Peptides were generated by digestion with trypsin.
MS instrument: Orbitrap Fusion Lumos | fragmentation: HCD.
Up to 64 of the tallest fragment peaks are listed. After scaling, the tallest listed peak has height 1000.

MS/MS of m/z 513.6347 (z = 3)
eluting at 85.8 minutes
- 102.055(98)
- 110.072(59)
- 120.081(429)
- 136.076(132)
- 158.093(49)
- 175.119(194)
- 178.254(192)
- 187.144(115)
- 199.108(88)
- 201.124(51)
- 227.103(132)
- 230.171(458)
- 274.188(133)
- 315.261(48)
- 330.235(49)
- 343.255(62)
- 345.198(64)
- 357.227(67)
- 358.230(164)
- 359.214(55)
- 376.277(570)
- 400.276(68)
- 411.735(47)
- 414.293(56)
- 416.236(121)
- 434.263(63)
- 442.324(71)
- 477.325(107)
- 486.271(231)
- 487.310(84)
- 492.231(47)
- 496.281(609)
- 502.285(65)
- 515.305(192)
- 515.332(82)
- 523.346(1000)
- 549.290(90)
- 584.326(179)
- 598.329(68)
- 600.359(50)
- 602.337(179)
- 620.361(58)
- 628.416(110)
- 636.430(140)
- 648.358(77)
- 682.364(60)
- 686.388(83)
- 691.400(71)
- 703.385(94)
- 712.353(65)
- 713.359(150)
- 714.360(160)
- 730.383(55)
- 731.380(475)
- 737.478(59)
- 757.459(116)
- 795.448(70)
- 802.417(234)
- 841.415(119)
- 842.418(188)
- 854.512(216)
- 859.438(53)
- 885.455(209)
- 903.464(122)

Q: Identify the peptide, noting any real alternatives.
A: (tmt)-EGVSEATIFK(tmt) (0.99)

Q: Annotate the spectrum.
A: 102.055 = immonium E; 120.081 = immonium F; 230.171 = intact tag; 359.214 = b1; 376.277 = y1; 416.236 = b2; 487.310 = a3; 515.305 = b3; 523.346 = y2; 584.326 = b4-H2O; 602.337 = b4; 636.430 = y3; 703.385 = a5; 731.380 = b5; 737.478 = y4; 802.417 = b6; 885.455 = b7-H2O; 903.464 = b7
Probably co-isolated: (tmt)-QEVTPELVQLR/3 at m/z 514.30, with 175.119 = y1; 515.332 = y4; 628.416 = y5; 757.459 = y6; 854.512 = y7